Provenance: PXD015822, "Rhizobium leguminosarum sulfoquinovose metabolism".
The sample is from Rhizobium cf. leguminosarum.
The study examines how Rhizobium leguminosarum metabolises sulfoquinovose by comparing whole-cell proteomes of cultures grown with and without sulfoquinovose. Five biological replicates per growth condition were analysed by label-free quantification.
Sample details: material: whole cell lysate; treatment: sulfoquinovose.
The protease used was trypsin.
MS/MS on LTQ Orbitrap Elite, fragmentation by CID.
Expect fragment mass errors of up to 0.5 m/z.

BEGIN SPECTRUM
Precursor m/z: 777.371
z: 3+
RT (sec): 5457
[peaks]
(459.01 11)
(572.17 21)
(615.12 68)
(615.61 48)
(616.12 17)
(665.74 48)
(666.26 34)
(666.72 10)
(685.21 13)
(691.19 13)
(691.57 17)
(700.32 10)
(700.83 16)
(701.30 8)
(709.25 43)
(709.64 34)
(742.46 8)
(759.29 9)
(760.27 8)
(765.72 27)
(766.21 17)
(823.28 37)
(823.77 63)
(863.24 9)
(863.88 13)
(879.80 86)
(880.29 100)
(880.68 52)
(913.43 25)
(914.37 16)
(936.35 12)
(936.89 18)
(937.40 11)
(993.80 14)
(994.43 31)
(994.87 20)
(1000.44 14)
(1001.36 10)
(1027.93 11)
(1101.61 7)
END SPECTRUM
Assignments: {"y10++": 615.12, "y11++ +T": 665.74, "y12++ +S": 709.25, "y13++ +I": 765.72, "y14++ +D": 823.77, "y15++ +I": 880.29, "y16++ +I": 936.89, "y17++ +D": 994.43, "b4": 459.01, "b5 +I": 572.17, "b6 +I": 685.21, "b8 +DI": 913.43, "b9 +S": 1000.44, "b10 +T": 1101.61, "b8 isotope": 914.37, "b9 isotope": 1001.36}
Peptide matches: {"DDLDIIDISTPPSSHFELC[Carbamidomethyl]R": 0.90}
Elemental formula: C100H156N26O36S
Share of listed intensity explained: 50%
Order not fixed by the main ion series: D1-L3, P11-R20